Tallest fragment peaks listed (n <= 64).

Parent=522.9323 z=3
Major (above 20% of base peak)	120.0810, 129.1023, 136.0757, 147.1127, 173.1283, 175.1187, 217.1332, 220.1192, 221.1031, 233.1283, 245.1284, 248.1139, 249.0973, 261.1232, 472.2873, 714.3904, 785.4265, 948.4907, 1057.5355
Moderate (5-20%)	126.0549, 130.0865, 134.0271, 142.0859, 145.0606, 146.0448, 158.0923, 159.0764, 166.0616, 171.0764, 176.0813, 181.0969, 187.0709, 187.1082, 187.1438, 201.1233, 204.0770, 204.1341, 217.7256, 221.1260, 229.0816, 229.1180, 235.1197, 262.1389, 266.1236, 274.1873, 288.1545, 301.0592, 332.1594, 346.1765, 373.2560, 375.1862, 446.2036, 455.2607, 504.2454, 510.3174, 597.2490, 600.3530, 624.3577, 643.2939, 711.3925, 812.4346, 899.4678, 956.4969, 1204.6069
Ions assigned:
| m/z | ion |
|---|---|
| 249.10 | b(2)-NH3 |
| 175.12 | y(1) |
| 248.11 | b(2)-H2O |
| 1057.54 | y(10) |
| 120.08 | immonium F |
| 956.50 | y(9) |
| 274.19 | y(2) |
| 373.26 | y(3) |
| 711.39 | y(6) |
| 266.12 | b(2) |
| 510.32 | y(4) |
| 812.43 | y(7) |
| 624.36 | y(5) |
| 158.09 | y(1)-NH3 |
| 346.18 | internal-PFT |
| 1204.61 | y(11) |
| 899.47 | y(8) |
Possible peptides:
1. QHPFTGSTSNHVVR	high, 99%
PTMs: none
Theoretical neutral mass: 1565.7699 Da
Intensity explained: 27%
Cleavages seen: 12 of 13
Protein match: Plakophilin-4 (Pkp4, Q68FH0)
Location: 176-189
Protein's organism: Mus musculus
Residues whose order the peaks leave open: Q1-H2

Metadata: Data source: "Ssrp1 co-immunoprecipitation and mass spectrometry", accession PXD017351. The sample analysed here came from Mus musculus. The study asks how the histone H2A/H2B chaperone FACT silences endogenous retroviruses in mouse embryonic stem cells. To find Ssrp1 interaction partners, HA-tagged Ssrp1 was immunoprecipitated from mouse embryonic stem cells and compared with cells expressing the HA tag alone. Anti-HA magnetic bead immunoprecipitation from cell lysates, SDS elution, SDS-PAGE, digestion and labelling; EASY-nLC 1200 coupled to Q Exactive HF-X; searched with Proteome Discoverer 2.2. Experimental condition: strain: E14 embryonic stem cells; material: cells; treatment: bait: 3HA-Ssrp1; extract: anti-HA immunoprecipitation. The proteins underwent trypsin digestion. The fragmentation method was HCD.